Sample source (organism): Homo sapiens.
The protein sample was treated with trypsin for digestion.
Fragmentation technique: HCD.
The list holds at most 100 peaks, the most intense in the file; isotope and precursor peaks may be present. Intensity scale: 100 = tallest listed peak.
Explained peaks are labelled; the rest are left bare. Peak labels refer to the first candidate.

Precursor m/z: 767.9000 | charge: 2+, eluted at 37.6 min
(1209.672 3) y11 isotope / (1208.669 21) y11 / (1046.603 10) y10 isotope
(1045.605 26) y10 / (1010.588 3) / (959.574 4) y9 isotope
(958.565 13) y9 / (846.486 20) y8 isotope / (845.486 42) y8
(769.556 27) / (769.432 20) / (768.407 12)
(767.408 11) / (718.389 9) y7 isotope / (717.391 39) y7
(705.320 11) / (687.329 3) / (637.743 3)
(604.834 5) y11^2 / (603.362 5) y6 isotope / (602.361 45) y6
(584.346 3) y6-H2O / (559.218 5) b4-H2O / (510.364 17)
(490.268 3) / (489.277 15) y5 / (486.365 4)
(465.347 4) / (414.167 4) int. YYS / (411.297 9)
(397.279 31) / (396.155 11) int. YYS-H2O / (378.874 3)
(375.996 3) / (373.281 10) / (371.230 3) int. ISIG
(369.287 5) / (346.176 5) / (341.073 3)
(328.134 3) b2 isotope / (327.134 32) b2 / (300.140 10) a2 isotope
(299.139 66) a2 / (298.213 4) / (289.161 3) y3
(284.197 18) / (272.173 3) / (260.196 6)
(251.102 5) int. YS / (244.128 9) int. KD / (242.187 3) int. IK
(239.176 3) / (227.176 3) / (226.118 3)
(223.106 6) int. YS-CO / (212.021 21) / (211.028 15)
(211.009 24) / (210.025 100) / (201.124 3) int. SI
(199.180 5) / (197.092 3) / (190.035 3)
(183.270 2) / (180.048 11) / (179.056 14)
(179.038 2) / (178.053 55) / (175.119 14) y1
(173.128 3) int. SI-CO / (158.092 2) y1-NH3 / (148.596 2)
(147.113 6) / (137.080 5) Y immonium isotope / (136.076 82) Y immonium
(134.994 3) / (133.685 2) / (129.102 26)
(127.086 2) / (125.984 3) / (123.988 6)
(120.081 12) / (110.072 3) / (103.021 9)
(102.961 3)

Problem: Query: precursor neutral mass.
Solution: The neutral mass is 1533.785 Da, from (m/z − 1.00728) × 2.

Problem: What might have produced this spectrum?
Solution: YYYSIKDISIGGR
Reliability: firm
Other contenders: none

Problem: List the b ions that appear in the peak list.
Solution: b2.

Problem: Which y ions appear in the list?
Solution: y1, y3, y5, y6, y7, y8, y9, y10 and y11.